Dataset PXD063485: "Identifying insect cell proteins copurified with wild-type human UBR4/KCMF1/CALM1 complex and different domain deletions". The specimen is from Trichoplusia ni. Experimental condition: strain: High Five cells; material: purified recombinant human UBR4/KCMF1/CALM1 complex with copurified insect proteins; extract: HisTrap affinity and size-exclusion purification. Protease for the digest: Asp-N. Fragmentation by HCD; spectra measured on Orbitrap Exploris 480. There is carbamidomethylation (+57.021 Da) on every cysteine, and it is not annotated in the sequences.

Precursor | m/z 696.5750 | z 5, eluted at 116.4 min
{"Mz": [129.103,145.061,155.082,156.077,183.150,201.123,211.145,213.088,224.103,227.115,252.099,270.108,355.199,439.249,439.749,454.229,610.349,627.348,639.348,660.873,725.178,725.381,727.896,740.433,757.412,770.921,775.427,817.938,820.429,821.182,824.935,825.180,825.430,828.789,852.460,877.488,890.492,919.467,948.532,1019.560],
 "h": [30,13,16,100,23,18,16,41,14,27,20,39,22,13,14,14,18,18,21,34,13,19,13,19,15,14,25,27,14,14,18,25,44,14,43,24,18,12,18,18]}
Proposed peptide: DGPLATQQLAGTHRTILAGDAATSIAAHLSSLLAH
Certainty: probable, 90%
Calculated monoisotopic mass: 3477.8328 Da | Error: +1.7 ppm | Share of listed intensity explained: 62% | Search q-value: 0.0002 | Protein's organism: Trichoplusia ni | Neutral mass: 3477.839 Da
Ions assigned: 156.077: y1, 227.115: y2, 627.348: y6, 740.433: y7, 877.488: y8, 439.249: y8^2, 948.532: y9, 1019.560: y10, 610.349: y12^2, 660.873: y13^2, 817.938: y17^2, 828.789: y25^3, 852.460: y26^3, 270.108: b3, 454.229: b5, 252.099: b3-H2O, 145.061: a2, 155.082: int. GP, 183.150: int. PL-CO, 201.123: int. SI, 211.145: int. PL, 639.348: int. PLATQQ, 439.749: y8^2 isotope